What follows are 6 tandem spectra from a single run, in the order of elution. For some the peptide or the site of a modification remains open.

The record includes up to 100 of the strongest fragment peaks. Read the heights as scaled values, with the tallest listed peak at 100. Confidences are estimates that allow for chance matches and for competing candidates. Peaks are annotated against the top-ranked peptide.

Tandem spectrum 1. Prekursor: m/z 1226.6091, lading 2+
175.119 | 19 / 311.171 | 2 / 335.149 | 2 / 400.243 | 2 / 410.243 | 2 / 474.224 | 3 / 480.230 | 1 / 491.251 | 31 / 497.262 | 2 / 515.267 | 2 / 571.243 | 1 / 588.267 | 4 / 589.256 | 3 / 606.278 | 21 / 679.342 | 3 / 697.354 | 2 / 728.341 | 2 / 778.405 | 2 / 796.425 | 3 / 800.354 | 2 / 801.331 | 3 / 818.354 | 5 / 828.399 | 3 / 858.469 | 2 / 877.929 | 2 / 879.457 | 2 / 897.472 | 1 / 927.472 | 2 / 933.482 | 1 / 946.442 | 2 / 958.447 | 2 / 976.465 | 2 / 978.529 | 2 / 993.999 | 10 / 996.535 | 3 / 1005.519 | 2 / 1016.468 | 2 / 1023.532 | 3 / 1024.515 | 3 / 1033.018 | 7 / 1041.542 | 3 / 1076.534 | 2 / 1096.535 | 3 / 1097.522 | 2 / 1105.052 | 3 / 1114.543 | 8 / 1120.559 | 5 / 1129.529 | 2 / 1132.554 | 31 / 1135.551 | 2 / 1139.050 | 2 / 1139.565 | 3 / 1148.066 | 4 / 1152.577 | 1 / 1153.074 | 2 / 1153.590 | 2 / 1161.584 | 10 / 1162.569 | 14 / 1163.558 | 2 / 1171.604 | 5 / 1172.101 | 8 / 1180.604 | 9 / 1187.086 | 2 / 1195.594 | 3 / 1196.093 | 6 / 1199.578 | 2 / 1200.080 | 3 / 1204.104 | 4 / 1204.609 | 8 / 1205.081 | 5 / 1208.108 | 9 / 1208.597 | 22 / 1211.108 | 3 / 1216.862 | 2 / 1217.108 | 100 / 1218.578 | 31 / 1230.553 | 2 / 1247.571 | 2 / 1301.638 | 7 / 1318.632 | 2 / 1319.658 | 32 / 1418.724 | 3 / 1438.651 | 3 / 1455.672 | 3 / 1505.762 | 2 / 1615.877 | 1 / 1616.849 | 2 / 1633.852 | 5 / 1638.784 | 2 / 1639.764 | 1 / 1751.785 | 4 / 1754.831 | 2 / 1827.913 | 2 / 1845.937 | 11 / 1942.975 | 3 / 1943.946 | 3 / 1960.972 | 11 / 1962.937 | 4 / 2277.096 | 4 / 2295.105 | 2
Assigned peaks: 175.119 (y1), 491.251 (y3), 606.278 (y4), 818.354 (y6), 946.442 (y7), 1132.554 (y9), 1247.571 (y10), 1318.632 (y11), 1455.672 (y12), 728.341 (y12++), 828.399 (y14++), 877.929 (y15++), 927.472 (y16++), 1033.018 (y18++), 1076.534 (y19++), 1105.052 (y20++), 1161.584 (y21++), 697.354 (b7), 796.425 (b8), 897.472 (b9), 996.535 (b10), 1319.658 (b13), 1418.724 (b14), 1505.762 (b15), 1633.852 (b16), 1845.937 (b18), 1960.972 (b19), 2277.096 (b21), 1139.050 (b21++), 474.224 (y3-NH3), 588.267 (y4-H2O), 589.256 (y4-NH3), 800.354 (y6-H2O), 801.331 (y6-NH3), 1016.468 (y8-NH3), 1114.543 (y9-H2O), 1230.553 (y10-NH3), 1438.651 (y12-NH3), 1638.784 (y14-NH3), 1024.515 (y18-NH3++), 1096.535 (y20-NH3++), 1152.577 (y21-H2O++), 1153.074 (y21-NH3++), 679.342 (b7-H2O), 778.405 (b8-H2O), 879.457 (b9-H2O), 978.529 (b10-H2O), 1301.638 (b13-H2O), 1616.849 (b16-NH3), 1827.913 (b18-H2O), 1942.975 (b19-H2O), 1943.946 (b19-NH3), 1217.108 (prec-H2O++), 311.171 (internal PNV), 410.243 (internal PNVV)
Leading candidate: ELGSPNVVTVHADVSKPDDC[+57.0215]RR with an M+1 precursor (prob. 99%)

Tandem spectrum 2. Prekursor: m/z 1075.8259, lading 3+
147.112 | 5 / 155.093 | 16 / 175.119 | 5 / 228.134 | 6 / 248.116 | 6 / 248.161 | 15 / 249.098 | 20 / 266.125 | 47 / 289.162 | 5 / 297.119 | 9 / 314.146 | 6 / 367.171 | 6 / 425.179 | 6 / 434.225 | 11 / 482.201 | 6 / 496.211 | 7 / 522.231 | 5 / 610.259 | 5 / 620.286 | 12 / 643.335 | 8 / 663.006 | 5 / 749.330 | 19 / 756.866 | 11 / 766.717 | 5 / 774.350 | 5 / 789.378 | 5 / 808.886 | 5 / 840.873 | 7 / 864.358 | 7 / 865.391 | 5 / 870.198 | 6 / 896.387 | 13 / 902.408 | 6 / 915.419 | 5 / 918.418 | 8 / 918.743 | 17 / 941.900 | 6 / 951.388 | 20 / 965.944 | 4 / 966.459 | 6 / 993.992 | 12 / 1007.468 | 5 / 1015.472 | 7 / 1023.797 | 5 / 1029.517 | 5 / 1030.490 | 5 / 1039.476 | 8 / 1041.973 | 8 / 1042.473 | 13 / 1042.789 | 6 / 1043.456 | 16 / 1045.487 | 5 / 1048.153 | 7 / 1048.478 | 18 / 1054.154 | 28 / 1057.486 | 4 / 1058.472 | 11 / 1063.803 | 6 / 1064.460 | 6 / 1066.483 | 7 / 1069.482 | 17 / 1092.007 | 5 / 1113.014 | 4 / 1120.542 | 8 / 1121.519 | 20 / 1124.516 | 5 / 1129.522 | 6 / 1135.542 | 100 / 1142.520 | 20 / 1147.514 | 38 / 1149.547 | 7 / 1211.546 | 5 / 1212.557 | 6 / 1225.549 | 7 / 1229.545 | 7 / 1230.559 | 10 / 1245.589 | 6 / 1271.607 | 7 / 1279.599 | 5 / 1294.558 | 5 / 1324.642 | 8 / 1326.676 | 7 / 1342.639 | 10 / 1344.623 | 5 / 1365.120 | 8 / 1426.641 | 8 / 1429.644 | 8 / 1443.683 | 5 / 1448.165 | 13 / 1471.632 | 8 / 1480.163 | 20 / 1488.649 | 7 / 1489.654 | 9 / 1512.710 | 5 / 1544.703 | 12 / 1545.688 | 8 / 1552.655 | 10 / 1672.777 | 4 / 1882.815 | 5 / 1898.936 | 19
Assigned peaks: 147.112 (y1), 248.161 (y2), 434.225 (y4), 620.286 (y6), 749.330 (y7), 864.358 (y8), 951.388 (y9), 1147.514 (y11), 1294.558 (y12), 1552.655 (y15), 840.873 (y16++), 1882.815 (y18), 941.900 (y18++), 1041.973 (y20++), 1279.599 (y24++), 1365.120 (y27++), 1480.163 (y29++), 266.125 (b2), 367.171 (b3), 496.211 (b4), 610.259 (b6), 896.387 (b9), 1043.456 (b10), 522.231 (b10++), 1142.520 (b11), 1229.545 (b12), 1342.639 (b13), 1429.644 (b14), 1544.703 (b15), 1672.777 (b16), 965.944 (b19++), 1039.476 (b20++), 1129.522 (y11-H2O), 1488.649 (y15-CH4SO), 1448.165 (y29-CH4SO++), 1471.632 (y29-NH3++), 248.116 (b2-H2O), 249.098 (b2-NH3), 297.119 (b6-NH3++), 1124.516 (b11-H2O), 1211.546 (b12-H2O), 1324.642 (b13-H2O), 1054.154 (prec-CH4SO+++), 1069.482 (prec-H2O+++), 1042.473 (y20++ isotope), 1212.557 (b12-H2O isotope), 1230.559 (b12 isotope), 1489.654 (y15-CH4SO isotope)
Leading candidate: HQTEGGGTQFVSLSDKGSNM[+15.9949]PVSDEGEGETK with an M+1 precursor (prob. 99%)

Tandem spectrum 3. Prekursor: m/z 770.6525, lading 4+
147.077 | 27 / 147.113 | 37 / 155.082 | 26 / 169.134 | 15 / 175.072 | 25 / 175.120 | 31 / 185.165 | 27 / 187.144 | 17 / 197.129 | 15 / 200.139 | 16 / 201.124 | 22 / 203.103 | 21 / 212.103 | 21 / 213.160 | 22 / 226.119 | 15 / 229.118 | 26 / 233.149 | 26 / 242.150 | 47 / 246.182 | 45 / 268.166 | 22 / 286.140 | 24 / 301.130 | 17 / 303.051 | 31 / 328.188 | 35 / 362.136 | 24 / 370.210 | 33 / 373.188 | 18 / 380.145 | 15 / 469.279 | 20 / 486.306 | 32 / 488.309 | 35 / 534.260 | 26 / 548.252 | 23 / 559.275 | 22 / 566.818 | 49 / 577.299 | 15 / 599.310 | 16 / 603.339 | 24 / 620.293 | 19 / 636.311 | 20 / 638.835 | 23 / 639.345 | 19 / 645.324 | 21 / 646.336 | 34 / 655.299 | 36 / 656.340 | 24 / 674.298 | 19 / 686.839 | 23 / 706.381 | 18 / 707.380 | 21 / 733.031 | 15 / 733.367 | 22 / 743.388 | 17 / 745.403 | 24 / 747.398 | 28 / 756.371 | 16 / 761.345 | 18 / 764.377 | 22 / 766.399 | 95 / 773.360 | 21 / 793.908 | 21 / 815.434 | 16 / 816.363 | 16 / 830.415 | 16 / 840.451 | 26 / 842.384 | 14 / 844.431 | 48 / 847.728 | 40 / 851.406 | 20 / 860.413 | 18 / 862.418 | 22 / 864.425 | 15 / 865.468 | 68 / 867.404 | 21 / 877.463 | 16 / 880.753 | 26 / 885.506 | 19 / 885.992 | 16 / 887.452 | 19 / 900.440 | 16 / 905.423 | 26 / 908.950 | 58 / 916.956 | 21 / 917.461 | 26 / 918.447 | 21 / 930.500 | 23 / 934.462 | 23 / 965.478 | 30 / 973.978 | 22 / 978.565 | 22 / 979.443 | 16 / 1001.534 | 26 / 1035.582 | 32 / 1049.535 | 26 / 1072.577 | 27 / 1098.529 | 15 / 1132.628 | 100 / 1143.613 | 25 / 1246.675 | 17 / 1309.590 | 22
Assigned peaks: 147.113 (y1), 246.182 (y2), 488.309 (y4), 603.339 (y5), 766.399 (y6), 865.468 (y7), 1035.582 (y9), 1132.628 (y10), 566.818 (y10++), 1246.675 (y11), 885.506 (y16++), 175.072 (b2), 773.360 (b7), 548.252 (b11++), 1309.590 (b13), 655.299 (b13++), 860.413 (b17++), 916.956 (b18++), 973.978 (b19++), 864.425 (b25+++), 707.380 (y13-NH3++), 851.406 (b17-H2O++), 147.077 (a2), 268.166 (internal PGL), 645.324 (internal PGLVYD), 917.461 (b18++ isotope)
Leading candidate: SSNSFIHGAGHVDPNKALNPGLVYDIEVK with an M+1 precursor (prob. 99%)

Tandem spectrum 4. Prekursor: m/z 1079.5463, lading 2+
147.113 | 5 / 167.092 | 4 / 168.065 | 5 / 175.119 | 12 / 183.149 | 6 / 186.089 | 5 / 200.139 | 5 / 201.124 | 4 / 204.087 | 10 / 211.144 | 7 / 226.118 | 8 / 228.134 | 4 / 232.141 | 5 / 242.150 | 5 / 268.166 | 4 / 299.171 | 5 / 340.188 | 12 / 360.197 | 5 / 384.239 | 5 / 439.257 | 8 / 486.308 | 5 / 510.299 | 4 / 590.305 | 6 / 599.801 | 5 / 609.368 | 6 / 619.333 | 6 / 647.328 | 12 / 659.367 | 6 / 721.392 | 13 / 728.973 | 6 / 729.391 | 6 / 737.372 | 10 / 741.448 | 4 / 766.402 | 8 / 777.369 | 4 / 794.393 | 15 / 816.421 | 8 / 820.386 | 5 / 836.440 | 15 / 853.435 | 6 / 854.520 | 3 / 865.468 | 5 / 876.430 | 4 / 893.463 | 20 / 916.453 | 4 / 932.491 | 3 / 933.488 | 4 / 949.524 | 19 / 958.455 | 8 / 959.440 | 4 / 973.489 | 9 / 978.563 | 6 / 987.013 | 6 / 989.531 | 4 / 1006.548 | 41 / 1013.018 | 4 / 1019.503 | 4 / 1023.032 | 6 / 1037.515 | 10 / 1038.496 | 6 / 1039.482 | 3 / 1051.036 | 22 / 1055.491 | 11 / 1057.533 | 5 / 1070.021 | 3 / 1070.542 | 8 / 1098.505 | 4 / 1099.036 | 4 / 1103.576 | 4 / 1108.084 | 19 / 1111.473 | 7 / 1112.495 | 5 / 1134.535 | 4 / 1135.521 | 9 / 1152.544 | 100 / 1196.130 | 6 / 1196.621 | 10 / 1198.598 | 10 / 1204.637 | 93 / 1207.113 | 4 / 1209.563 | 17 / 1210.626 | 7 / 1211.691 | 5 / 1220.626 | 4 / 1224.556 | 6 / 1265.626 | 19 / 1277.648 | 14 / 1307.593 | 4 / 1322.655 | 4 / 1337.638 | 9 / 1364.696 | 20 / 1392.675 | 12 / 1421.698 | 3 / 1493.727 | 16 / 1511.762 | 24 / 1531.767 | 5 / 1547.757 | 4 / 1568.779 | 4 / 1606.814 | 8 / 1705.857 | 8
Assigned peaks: 1112.495 (y9), 1209.563 (y10), 1322.655 (y11), 1421.698 (y12), 1568.779 (y13), 1705.857 (y14), 853.435 (y14++), 987.013 (y17++), 186.089 (b2), 590.305 (b6), 737.372 (b7), 836.440 (b8), 949.524 (b9), 932.491 (b9-NH3), 1070.542 (prec-H2O++), 933.488 (b9-NH3 isotope)
Leading candidate: ANGPLHFVIPPPREWQQDG (prob. 85%)

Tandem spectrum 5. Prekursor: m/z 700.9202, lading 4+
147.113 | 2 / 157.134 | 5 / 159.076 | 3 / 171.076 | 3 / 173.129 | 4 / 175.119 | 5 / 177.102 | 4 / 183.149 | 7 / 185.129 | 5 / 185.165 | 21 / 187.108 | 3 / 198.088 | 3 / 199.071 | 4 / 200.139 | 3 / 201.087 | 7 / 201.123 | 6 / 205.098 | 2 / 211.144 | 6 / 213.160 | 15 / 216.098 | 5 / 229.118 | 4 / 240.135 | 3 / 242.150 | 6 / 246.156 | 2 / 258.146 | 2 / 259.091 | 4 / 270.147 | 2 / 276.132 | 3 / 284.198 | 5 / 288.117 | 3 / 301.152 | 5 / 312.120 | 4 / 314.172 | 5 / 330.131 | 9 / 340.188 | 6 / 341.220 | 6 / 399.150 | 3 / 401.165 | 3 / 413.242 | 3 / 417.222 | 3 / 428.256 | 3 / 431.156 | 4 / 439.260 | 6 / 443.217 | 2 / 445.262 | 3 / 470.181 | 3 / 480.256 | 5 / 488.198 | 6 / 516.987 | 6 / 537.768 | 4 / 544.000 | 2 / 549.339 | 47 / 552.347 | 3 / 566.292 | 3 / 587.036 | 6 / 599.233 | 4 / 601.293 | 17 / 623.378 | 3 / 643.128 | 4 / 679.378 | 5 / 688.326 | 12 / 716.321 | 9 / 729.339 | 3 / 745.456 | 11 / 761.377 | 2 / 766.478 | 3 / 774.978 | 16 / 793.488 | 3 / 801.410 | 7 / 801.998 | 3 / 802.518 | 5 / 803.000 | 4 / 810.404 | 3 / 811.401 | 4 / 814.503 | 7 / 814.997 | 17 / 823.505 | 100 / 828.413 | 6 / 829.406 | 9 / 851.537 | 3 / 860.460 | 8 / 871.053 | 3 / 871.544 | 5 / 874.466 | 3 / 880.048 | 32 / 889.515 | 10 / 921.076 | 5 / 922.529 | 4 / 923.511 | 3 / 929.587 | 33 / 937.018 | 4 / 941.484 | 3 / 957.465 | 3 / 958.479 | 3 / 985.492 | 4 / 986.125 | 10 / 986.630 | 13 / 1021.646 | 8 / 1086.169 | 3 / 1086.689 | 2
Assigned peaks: 175.119 (y1), 1021.646 (y9), 774.978 (y14++), 516.987 (y14+++), 823.505 (y15++), 549.339 (y15+++), 880.048 (y16++), 587.036 (y16+++), 929.587 (y17++), 986.125 (y18++), 1086.169 (y20++), 213.160 (b2), 341.220 (b3), 428.256 (b4), 828.413 (b8), 941.484 (b9), 766.478 (y14-NH3++), 814.997 (y15-NH3++), 871.544 (y16-NH3++), 921.076 (y17-NH3++), 810.404 (b8-H2O), 185.165 (a2), 157.134 (internal AI-CO), 159.076 (internal SA), 183.149 (internal LP-CO), 185.129 (internal AI), 198.088 (internal QS-H2O), 201.087 (internal AE), 211.144 (internal LP), 216.098 (internal QS), 242.150 (internal LQ), 259.091 (internal EE), 284.198 (internal AIV), 288.117 (internal SAE), 312.120 (internal AEE-H2O), 314.172 (internal EAI), 330.131 (internal AEE), 401.165 (internal AEEA), 413.242 (internal EAIV), 443.217 (internal EEAI), 811.401 (b8-H2O isotope), 986.630 (y18++ isotope)
Leading candidate: VLQSAEEAIVLPPFVALAIRPRPGVR with an M+2 precursor (prob. 90%)

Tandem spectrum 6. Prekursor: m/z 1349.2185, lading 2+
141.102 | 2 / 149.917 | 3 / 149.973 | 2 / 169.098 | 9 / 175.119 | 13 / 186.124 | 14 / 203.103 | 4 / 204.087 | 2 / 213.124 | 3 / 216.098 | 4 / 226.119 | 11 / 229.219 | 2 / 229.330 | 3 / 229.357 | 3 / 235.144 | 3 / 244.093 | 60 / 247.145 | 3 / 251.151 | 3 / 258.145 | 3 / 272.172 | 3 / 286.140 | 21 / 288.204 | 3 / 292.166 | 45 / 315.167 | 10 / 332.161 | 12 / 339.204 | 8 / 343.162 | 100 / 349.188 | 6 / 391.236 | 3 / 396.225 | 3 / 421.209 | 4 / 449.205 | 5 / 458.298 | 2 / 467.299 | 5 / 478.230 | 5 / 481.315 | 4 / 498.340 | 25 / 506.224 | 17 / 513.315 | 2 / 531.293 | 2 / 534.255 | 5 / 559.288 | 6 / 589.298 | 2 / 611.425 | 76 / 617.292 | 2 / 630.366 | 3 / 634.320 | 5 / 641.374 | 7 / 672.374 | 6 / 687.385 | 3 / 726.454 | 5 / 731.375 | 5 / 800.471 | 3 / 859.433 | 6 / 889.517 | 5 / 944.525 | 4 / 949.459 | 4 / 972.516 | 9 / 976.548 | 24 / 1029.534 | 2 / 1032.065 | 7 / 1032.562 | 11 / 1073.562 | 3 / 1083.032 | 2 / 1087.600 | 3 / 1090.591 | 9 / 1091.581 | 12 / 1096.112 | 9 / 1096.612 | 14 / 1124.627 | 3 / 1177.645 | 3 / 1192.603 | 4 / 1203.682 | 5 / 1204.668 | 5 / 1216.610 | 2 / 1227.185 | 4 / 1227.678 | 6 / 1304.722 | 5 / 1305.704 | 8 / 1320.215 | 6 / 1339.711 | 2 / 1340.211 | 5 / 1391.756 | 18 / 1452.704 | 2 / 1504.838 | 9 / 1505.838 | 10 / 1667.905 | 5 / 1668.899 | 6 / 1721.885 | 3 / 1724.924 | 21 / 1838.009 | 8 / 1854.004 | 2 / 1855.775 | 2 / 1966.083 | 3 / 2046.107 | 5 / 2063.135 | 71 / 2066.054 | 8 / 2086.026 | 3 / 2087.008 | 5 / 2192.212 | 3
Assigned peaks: 175.119 (y1), 288.204 (y2), 498.340 (y4), 611.425 (y5), 726.454 (y6), 889.517 (y7), 976.548 (y8), 1090.591 (y9), 1203.682 (y10), 1304.722 (y11), 1391.756 (y12), 1504.838 (y13), 1667.905 (y14), 1724.924 (y15), 1838.009 (y16), 1966.083 (y17), 2063.135 (y18), 1032.065 (y18++), 286.140 (b3), 449.205 (b4), 1721.885 (b15), 2087.008 (b18), 481.315 (y4-NH3), 1073.562 (y9-NH3), 2046.107 (y18-NH3), 617.292 (b5-H2O), 258.145 (a3), 421.209 (a4), 1340.211 (prec-H2O++), 226.119 (internal PQ), 315.167 (internal LNS), 339.204 (internal PQL), 396.225 (internal PQLG), 478.230 (internal LNSY), 559.288 (internal PQLGY), 672.374 (internal PQLGYI), 1032.562 (y18++ isotope), 1505.838 (y13 isotope), 1668.899 (y14 isotope)
Leading candidate: ADVYK[+58.0055]PQLGYISTLNSYDLPILR (prob. 70%)

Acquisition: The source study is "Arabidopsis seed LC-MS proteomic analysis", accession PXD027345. This one is from Arabidopsis thaliana. Conditions of this sample: strain: Columbia-0; material: germinating seeds; genotype: wild type; extract: total protein, chloroform/methanol precipitation, tryptic digest. Proteolytic enzyme: trypsin. Instrument = Q Exactive HF; fragmentation = HCD.